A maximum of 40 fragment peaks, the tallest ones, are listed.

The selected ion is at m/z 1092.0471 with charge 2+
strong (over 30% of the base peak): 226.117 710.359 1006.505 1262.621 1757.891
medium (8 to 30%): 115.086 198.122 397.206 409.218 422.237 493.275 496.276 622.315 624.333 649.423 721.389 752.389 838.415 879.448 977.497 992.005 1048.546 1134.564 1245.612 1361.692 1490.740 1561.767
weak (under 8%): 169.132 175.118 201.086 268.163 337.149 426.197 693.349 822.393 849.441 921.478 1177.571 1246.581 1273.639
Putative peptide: AEPQPVAEVQQPAQPGFFSR
Confidence: 99%
Close rivals: none
PTMs: none; Elemental formula: C98H147N27O30; Error: -0.5 ppm; Intensity explained: 83%; From protein: Ribonuclease E (rne, Q9KQG8); Location: 549-568; Observed mass: 2182.080 Da; Order not shown by the fragments: A1-E2, P3-Q4, P5-V6, P12-A13, P15-F17, F18-S19
Ion assignments: 175.118 y1, 409.218 y3, 710.359 y6, 838.415 y7, 1006.505 y9, 1134.564 y10, 1262.621 y11, 1361.692 y12, 1490.740 y13, 1561.767 y14, 1757.891 y16, 879.448 y16^2+, 992.005 y18^2+, 201.086 b2, 426.197 b4, 622.315 b6, 693.349 b7, 822.393 b8, 1177.571 b11, 198.122 internal PQ-CO, 226.117 internal PQ, 268.163 internal PVA, 397.206 internal PVAE, 422.237 internal PQPV, 493.275 internal PQPVA, 496.276 internal PVAEV, 624.333 internal PVAEVQ

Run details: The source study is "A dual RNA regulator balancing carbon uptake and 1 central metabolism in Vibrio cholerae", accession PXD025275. The sample was sourced from Vibrio cholerae O1 biovar El Tor str. N16961. Enzymatic digestion was performed using trypsin. Instrument and fragmentation method: Q Exactive Plus, HCD.